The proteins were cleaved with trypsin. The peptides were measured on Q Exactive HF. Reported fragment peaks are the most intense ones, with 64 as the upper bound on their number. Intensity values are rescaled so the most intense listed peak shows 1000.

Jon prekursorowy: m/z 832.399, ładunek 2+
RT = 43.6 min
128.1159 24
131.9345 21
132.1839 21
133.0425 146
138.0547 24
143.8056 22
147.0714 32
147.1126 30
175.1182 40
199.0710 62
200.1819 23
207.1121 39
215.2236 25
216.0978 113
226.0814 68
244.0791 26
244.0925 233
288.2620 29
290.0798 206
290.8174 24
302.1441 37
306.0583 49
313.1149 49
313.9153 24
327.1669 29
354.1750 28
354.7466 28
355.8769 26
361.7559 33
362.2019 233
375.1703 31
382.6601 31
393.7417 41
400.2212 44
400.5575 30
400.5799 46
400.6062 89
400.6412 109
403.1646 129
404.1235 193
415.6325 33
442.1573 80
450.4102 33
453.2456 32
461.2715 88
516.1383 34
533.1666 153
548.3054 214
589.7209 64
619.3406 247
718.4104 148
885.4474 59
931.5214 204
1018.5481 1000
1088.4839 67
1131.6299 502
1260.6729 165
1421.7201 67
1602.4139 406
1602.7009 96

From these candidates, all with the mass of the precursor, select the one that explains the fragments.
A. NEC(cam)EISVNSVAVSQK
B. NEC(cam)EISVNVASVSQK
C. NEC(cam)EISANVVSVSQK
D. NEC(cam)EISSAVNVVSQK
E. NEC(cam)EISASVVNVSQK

Option B, NEC(cam)EISVNVASVSQK. A count of matched b and y ions gives 11 for A, 13 for B, 11 for C, 10 for D and 10 for E.

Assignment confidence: 0.99
Matched peaks:
133.0425: immonium C(cam)
147.1126: y1
216.0978: a2
226.0814: b2-H2O
244.0925: b2
290.0798: int. EC(cam)
362.2019: y3
400.2212: int. SVNV
403.1646: int. C(cam)EI
404.1235: b3
461.2715: y4
516.1383: b4-NH3
533.1666: b4
548.3054: y5
619.3406: y6
718.4104: y7
931.5214: y9
1018.5481: y10
1131.6299: y11
1260.6729: y12